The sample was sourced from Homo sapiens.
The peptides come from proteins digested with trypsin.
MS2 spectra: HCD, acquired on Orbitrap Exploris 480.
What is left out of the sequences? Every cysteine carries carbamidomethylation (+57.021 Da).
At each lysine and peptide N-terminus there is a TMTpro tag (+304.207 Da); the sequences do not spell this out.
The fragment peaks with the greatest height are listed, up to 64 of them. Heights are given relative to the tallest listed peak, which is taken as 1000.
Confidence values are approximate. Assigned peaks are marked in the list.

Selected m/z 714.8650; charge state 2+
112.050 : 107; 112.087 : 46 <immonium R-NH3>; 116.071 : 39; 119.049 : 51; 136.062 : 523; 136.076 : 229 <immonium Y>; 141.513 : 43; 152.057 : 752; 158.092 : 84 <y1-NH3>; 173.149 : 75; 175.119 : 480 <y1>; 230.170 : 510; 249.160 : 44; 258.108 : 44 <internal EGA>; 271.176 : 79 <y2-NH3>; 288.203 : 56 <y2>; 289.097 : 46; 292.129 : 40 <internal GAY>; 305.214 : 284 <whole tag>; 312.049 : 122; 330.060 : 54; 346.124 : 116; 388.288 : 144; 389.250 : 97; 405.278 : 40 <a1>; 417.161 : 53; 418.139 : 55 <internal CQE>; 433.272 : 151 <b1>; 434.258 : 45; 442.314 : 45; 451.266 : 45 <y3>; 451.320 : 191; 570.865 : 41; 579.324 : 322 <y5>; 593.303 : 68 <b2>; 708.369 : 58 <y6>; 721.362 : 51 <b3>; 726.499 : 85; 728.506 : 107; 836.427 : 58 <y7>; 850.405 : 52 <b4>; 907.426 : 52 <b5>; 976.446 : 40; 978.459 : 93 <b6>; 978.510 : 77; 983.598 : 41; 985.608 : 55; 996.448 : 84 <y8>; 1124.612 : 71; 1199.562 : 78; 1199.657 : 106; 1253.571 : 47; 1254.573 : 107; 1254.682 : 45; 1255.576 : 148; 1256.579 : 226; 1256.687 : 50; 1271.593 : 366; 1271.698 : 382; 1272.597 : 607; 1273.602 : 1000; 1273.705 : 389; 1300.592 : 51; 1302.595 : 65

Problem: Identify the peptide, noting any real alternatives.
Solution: QCQEGAYLR, 99%

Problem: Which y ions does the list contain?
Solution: y1, y2, y3, y5, y6, y7 and y8.

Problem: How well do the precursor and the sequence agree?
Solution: Theoretical m/z 714.8649; mass error +0.2 ppm.

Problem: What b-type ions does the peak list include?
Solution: b1, b2, b3, b4, b5 and b6.